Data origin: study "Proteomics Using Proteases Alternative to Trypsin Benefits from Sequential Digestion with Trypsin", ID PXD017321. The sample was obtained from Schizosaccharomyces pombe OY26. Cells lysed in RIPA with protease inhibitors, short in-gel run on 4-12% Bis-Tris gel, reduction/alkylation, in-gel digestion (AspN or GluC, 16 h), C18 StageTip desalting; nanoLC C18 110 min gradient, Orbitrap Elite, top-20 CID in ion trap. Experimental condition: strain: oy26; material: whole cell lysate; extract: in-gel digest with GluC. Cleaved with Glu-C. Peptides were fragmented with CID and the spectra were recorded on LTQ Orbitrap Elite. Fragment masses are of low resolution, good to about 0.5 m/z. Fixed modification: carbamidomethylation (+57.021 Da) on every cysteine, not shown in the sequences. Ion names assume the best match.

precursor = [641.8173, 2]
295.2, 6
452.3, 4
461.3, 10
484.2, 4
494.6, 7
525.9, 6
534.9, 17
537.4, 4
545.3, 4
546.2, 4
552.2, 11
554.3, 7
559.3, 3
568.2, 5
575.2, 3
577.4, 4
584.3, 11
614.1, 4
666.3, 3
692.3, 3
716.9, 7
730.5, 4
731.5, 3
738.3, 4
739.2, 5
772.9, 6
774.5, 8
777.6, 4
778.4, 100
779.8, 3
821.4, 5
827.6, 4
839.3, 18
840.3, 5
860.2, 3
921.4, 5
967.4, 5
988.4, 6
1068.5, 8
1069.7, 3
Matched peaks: 295.2 [y2] | 738.3 [y6] | 839.3 [y7] | 967.4 [y8] | 484.2 [y8^2] | 1068.5 [y9] | 534.9 [y9^2] | 584.3 [y10^2] | 545.3 [b5] | 988.4 [b9] | 821.4 [y7-18] | 840.3 [y7 M+1] | 1069.7 [y9 M+1]
Best hit: DVTKTRGTEFE
Match confidence: 99%
Other candidates: nothing close
PTMs: none
Precursor mass error: -0.0 ppm
Matched intensity: 30%
Bond coverage: 6 of 10
Protein: Putative ATP-dependent RNA helicase ste13 (ste13, Q09181)
Position in protein: 37-47
Protein's organism: Schizosaccharomyces pombe
Precursor neutral mass: 1281.620 Da